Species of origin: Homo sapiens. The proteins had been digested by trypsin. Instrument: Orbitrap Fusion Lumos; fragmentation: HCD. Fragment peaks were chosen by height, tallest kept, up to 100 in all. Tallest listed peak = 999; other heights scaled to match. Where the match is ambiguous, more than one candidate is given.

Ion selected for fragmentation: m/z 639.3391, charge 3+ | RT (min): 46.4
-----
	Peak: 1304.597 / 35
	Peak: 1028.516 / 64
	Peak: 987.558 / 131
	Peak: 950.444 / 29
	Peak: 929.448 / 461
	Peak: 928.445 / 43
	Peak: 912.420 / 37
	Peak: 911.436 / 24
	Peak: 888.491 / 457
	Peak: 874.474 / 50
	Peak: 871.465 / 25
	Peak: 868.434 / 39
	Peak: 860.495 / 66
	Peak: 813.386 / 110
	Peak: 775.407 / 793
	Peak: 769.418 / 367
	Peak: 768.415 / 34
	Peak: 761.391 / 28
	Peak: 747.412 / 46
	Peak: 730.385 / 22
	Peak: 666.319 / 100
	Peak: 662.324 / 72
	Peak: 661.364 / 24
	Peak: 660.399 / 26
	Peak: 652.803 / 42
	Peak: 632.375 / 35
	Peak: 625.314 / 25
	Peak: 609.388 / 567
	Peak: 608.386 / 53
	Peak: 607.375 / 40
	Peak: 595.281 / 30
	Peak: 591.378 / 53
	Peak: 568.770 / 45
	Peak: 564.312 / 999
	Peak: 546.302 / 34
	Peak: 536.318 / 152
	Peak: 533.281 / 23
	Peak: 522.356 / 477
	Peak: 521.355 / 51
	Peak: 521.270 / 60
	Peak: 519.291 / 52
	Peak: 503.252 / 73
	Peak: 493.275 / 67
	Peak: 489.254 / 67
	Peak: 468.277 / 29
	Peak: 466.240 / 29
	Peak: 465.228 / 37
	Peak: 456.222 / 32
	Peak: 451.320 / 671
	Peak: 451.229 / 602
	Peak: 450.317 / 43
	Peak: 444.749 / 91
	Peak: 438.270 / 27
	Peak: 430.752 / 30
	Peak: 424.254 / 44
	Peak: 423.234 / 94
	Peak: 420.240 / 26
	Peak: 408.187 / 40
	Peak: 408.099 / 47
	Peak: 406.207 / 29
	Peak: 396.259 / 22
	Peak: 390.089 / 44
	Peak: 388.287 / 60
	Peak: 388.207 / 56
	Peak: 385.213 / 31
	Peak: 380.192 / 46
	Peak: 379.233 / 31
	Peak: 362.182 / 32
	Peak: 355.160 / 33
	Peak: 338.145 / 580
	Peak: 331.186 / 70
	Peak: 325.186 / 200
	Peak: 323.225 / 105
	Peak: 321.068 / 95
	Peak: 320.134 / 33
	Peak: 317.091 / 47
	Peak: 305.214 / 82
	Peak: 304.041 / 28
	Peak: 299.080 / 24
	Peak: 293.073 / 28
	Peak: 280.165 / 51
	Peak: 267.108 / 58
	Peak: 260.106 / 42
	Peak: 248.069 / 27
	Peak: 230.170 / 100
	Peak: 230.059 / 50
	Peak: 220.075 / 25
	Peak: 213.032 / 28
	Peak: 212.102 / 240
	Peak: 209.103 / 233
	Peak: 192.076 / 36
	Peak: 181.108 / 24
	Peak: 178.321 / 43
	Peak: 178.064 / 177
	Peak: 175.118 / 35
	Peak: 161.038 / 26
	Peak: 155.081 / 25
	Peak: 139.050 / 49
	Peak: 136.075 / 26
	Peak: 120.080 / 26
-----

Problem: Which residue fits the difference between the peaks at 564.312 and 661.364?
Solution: A residue mass of 97.053, that of proline (P), matches the observed gap of 97.052.

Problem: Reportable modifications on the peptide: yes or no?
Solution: Yes. Modification entry: carbamidomethylation on C10, carbamidomethylation on C11 and a TMTpro tag on K14.

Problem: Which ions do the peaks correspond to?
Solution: y1 +K(+304.21) 451.320, y2 +A 522.356, y3 +S 609.388, y4 +C(+57.02) 769.418, y4++ 385.213, y5 +C(+57.02) 929.448, y5++ 465.228, y6 +V 1028.516, b2 +AH 209.103, b3 +E 338.145, b4 +I 451.229, b5 +L 564.312, b6 +P 661.364, b6++ 331.186, b7 +N 775.407, b7++ 388.207, b8 +L 888.491, b8++ 444.749, b9 +V 987.558, y3-H2O 591.378, y5-H2O 911.436, y5-NH3 912.420, y5-H2O++ 456.222, b3-H2O 320.134, b5-H2O 546.302, b8-NH3 871.465, a2 181.108, a4 423.234, a5 536.318, a7 747.412, a8 860.495, PN internal 212.102, C(+57.02)S-CO internal 220.075, C(+57.02)S-H2O internal 230.059, C(+57.02)S internal 248.069, VC(+57.02) internal 260.106, HE internal 267.108, C(+57.02)C(+57.02)-CO internal 293.073, C(+57.02)C(+57.02) internal 321.068, LPN internal 325.186, HEI-H2O internal 362.182, HEI internal 380.192, C(+57.02)C(+57.02)S-H2O internal 390.089, C(+57.02)C(+57.02)S internal 408.099, PNLV internal 424.254, ILPN internal 438.270, HEIL internal 493.275, cleaved tag 305.214

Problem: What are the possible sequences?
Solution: {"AHEILPNLVC(+57.02)C(+57.02)SAK(+304.21)": "almost certain, 99%"}

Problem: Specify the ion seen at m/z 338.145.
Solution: m/z 338.145 is b3: the first 3 residues (AHE), charge 1+.

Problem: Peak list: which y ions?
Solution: y1, y2, y3, y4, y5 and y6.

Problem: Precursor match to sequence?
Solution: The calculated m/z comes out at 639.3400, for an error of -1.3 ppm.

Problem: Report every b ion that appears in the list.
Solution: b2, b3, b4, b5, b6, b7, b8 and b9.